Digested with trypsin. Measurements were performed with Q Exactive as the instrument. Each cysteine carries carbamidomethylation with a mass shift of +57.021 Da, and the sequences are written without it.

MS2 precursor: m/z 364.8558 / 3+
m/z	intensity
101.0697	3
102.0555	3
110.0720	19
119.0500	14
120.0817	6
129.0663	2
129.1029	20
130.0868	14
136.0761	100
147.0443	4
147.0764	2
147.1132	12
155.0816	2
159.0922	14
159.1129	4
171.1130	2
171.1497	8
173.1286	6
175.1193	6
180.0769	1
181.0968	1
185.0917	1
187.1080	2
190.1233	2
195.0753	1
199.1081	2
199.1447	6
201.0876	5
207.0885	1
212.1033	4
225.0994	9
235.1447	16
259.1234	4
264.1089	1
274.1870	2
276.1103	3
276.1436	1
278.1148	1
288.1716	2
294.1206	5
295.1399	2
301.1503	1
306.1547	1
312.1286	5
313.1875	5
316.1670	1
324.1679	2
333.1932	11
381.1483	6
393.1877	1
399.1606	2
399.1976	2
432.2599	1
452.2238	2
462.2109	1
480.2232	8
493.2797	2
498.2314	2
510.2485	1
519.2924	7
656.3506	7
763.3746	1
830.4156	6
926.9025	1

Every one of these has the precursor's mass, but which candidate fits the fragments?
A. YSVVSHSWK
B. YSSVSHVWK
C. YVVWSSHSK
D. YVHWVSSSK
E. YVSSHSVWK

E, which is YVSSHSVWK. b and y ions matched in the spectrum: 2 for A, 4 for B, 2 for C, 2 for D and 6 for E.

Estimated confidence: almost certain
Fragment assignments: imm(H) 110.0720 | y1-H2O 129.1029 | y1-NH3 130.0868 | imm(Y) 136.0761 | y1 147.1132 | imm(W) 159.0922 | VS-CO internal 159.1129 | VS internal 187.1080 | SH-H2O internal 207.0885 | SH internal 225.0994 | a2 235.1447 | SSH-H2O internal 294.1206 | HSV-H2O internal 306.1547 | SSH internal 312.1286 | y2-NH3 316.1670 | HSV internal 324.1679 | y2 333.1932 | SSHS internal 399.1606 | y3 432.2599 | HSVW internal 510.2485 | y4 519.2924 | y5 656.3506 | y7 830.4156